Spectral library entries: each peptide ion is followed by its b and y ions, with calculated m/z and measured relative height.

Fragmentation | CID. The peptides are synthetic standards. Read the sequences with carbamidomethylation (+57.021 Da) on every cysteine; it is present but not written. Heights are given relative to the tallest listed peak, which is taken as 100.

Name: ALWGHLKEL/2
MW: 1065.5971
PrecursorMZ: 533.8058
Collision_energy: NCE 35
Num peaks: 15
261.145 5 y2
389.239 11 y3
403.737 11 b7++
428.229 5 b4
441.745 84 y7++
468.259 100 b8++
498.287 16 y8++
502.324 16 y4
565.288 11 b5
639.382 11 y5
678.372 21 b6
696.404 21 y6
806.467 32 b7
882.483 26 y7
935.510 5 b8

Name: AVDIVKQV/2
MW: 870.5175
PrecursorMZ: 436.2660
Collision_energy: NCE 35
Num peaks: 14
171.113 28 b2
246.145 13 y2
286.140 22 b3
351.213 3 y6++
374.240 22 y3
377.727 46 b7++
399.224 32 b4
400.747 7 y7++
473.308 49 y4
498.292 31 b5
586.392 16 y5
626.387 22 b6
701.419 100 y6
754.446 51 b7

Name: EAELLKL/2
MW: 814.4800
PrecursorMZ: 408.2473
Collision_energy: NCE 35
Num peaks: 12
132.102 11 y1
201.087 3 b2
260.197 100 y2
308.207 1 y5++
330.130 2 b3
342.700 6 b6++
373.281 22 y3
443.214 2 b4
486.365 8 y4
556.298 5 b5
615.408 3 y5
684.393 29 b6

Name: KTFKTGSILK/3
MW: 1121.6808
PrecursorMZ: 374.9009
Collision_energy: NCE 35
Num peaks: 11
147.113 17 y1
187.144 10 y3++
260.197 7 y2
309.695 20 y6++
447.276 17 y8++
460.313 10 y4
488.795 40 b9++
497.800 100 y9++
505.313 23 b4
517.334 17 y5
618.382 13 y6

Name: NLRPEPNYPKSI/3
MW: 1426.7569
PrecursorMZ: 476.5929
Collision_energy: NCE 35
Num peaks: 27
219.134 3 y2
222.644 8 y4++
228.134 9 b2
241.148 2 b4++
304.176 7 y5++
305.669 6 b5++
347.229 22 y3
354.195 7 b6++
361.198 1 y6++
384.235 16 b3
409.724 58 y7++
411.217 62 b7++
444.282 100 y4
492.749 90 b8++
522.772 15 y9++
541.275 3 b9++
600.822 40 y10++
605.322 28 b10++
607.345 25 y5
610.331 31 b5
648.838 20 b11++
657.364 10 y11++
707.383 2 b6
721.388 6 y6
818.441 3 y7
821.426 24 b7
984.490 2 b8

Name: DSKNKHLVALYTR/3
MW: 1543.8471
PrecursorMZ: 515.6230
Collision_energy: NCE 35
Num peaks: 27
175.119 8 y1
203.066 2 b2
276.167 4 y2
331.161 6 b3
355.683 4 b6++
361.713 2 y6++
412.225 42 b7++
418.255 4 y7++
439.230 42 y3
445.204 6 b4
461.759 65 b8++
486.785 52 y8++
497.277 46 b9++
550.832 21 y9++
552.314 48 y4
553.819 21 b10++
573.299 15 b5
607.854 60 y10++
623.351 100 y5
635.351 4 b11++
671.901 12 y11++
685.875 6 b12++
710.358 4 b6
715.417 4 y12++
722.420 65 y6
835.504 15 y7
972.562 4 y8

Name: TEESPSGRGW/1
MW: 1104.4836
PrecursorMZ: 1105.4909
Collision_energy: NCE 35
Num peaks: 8
475.241 2 y4
562.273 2 y5
659.326 12 y6
746.358 100 y7
844.380 25 b8
875.401 61 y8
901.401 9 b9
1004.443 3 y9

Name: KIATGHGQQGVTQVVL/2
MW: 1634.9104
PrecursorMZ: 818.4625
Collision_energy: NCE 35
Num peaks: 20
539.294 5 b11++
559.345 3 y5
583.320 3 y11++
589.817 5 b12++
608.352 6 b6
653.847 19 b13++
665.373 2 b7
697.873 2 y14++
703.381 81 b14++
752.915 100 b15++
793.432 5 b8
921.490 8 b9
978.512 2 b10
1028.573 2 y10
1077.580 20 b11
1165.632 2 y11
1178.628 6 b12
1222.654 2 y12
1306.686 3 b13
1323.702 3 y13

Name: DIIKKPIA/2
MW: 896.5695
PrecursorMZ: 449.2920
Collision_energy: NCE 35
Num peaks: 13
203.139 7 y2
229.118 64 b2
300.192 16 y3
335.237 86 y6++
342.202 9 b3
348.226 2 b6++
391.779 62 y7++
404.768 11 b7++
428.287 39 y4
556.382 75 y5
598.392 9 b5
669.466 100 y6
695.445 4 b6

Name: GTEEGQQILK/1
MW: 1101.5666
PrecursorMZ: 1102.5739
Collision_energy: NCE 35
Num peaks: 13
373.281 8 y3
417.162 8 b4
474.183 5 b5
501.340 28 y4
602.242 14 b6
629.398 9 y5
686.420 100 y6
730.300 33 b7
815.462 83 y7
843.384 87 b8
944.505 32 y8
956.468 51 b9
1045.552 5 y9

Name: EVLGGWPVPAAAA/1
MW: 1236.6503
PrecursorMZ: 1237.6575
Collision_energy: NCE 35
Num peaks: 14
400.219 19 y5
596.340 87 y7
642.325 22 b6
739.377 6 b7
782.420 15 y8
838.446 100 b8
839.441 13 y9
896.462 13 y10
935.499 1 b9
1006.536 39 b10
1009.547 25 y11
1077.573 71 b11
1108.615 2 y12
1148.610 80 b12

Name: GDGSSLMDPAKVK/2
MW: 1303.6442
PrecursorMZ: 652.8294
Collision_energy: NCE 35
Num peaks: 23
246.181 6 y2
317.109 3 b4
329.200 1 y6++
374.276 3 y3
404.141 2 b5
445.313 2 y4
451.262 4 y8++
494.778 10 y9++
517.225 6 b6
530.242 1 b11++
538.294 8 y10++
542.366 100 y5
566.805 81 y11++
579.777 1 b12++
624.319 7 y12++
657.393 4 y6
763.293 32 b8
788.433 46 y7
901.518 18 y8
931.383 4 b10
988.550 14 y9
1059.478 7 b11
1158.546 15 b12